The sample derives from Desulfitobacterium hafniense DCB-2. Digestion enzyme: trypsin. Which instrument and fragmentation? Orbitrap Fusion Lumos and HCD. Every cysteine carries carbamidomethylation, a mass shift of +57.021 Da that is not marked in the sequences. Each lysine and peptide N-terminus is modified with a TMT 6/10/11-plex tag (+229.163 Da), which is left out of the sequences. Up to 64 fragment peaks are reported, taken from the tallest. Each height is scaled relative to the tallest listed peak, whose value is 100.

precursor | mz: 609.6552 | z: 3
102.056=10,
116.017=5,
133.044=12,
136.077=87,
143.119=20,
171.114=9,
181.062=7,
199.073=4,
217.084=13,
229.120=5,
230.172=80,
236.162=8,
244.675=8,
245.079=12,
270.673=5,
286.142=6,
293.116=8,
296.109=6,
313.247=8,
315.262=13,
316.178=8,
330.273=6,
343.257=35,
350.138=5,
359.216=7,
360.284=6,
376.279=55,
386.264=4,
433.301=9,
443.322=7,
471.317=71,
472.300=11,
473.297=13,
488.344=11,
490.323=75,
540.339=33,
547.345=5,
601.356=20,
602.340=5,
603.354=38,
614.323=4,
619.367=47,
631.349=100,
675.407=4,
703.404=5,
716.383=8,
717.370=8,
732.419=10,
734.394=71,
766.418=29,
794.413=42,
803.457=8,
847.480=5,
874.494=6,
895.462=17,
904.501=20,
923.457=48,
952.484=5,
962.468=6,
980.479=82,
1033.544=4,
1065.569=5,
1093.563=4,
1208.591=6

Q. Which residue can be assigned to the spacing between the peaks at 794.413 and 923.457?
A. Between the peaks lies a gap of 129.044, matching glutamate (E), for which the residue mass is 129.043.

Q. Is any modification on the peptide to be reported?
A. No, none.

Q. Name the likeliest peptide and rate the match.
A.
1) LQCYEGLDENK (99%)

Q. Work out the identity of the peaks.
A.
102.056,Imm-E
133.044,Imm-C(cam)
136.077,Imm-Y
143.119,int. GL-28
171.114,int. GL
217.084,int. DE-28
229.120,int. LD
230.172,tag ion
245.079,int. DE
286.142,int. GLD
293.116,int. YE
315.262,a1
343.257,b1
350.138,int. YEG
376.279,y1
443.322,a2
471.317,b2
473.297,y2-17
490.323,y2
601.356,y3-18
602.340,y3-17
603.354,a3
614.323,b3-17
619.367,y3
631.349,b3
716.383,y4-18
717.370,y4-17
734.394,y4
766.418,a4
794.413,b4
847.480,y5
895.462,a5
904.501,y6
923.457,b5
952.484,a6
962.468,b6-18
980.479,b6
1033.544,y7
1065.569,a7
1093.563,b7
1208.591,b8

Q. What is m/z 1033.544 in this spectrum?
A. mz=1033.544; ion=y7; description=the last 7 residues (EGLDENK), charge 1+

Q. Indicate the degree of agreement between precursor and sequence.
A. Taking 609.6501 as the calculated m/z, the error equals +8.3 ppm.

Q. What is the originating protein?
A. ATPase associated with various cellular activities AAA_5 (Dhaf_4082, B8FT75), residues 69 to 79.

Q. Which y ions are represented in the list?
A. y1, y2, y3, y4, y5, y6 and y7.